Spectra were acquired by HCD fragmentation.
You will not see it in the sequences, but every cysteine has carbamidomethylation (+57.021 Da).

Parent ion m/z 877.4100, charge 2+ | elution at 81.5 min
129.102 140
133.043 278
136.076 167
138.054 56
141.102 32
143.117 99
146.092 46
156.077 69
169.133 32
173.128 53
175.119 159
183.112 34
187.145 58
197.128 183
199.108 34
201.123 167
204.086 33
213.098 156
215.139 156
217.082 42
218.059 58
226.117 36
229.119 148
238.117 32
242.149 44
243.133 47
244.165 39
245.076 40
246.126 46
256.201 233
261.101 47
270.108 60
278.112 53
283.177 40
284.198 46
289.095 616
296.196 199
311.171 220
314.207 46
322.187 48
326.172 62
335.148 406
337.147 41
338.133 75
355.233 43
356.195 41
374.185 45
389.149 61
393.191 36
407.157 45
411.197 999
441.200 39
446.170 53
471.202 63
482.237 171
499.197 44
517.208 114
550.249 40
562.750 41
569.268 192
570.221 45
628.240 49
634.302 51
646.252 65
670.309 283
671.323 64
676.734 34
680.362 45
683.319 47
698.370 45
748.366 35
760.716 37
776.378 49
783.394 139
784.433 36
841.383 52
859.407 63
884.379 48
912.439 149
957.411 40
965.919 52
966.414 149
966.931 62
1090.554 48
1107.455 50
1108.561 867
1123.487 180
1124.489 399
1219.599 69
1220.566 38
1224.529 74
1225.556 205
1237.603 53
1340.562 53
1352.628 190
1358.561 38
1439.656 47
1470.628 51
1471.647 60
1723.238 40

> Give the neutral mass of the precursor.
1752.805 Da; that is (m/z − 1.00728) times 2.

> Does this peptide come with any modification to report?
No, nothing to report.

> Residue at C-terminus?
Histidine, written H.

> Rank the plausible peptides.
* AGCLDEPVELTSAPTGH | 0.99

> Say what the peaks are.
133.043: immonium C(cam)
156.077: y1
169.133: internal PV-CO
187.145: internal LT-CO
197.128: internal PV
199.108: internal PT
201.123: internal LD-CO
213.098: y2
215.139: internal LT
217.082: internal DE-CO
218.059: internal GC
229.119: internal LD
243.133: internal EL
245.076: internal DE
261.101: a3
289.095: b3
326.172: internal EPV
389.149: internal CLD
393.191: y4-H2O
411.197: y4
441.200: internal DEPV
446.170: internal GCLD
482.237: y5
499.197: b5-H2O
517.208: b5
569.268: y6
628.240: b6-H2O
646.252: b6
670.309: y7
783.394: y8
912.439: y9
1090.554: y11-H2O
1108.561: y11
1219.599: y12-H2O
1237.603: y12
1352.628: y13

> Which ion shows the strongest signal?
Ion: y4. m/z: 411.197. Corresponds to the last 4 residues (PTGH), charge 1+.

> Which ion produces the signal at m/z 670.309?
The signal at m/z 670.309 corresponds to y7, namely the last 7 residues (TSAPTGH), charge 1+.

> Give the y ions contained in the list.
y1, y2, y4, y5, y6, y7, y8, y9, y11, y12 and y13.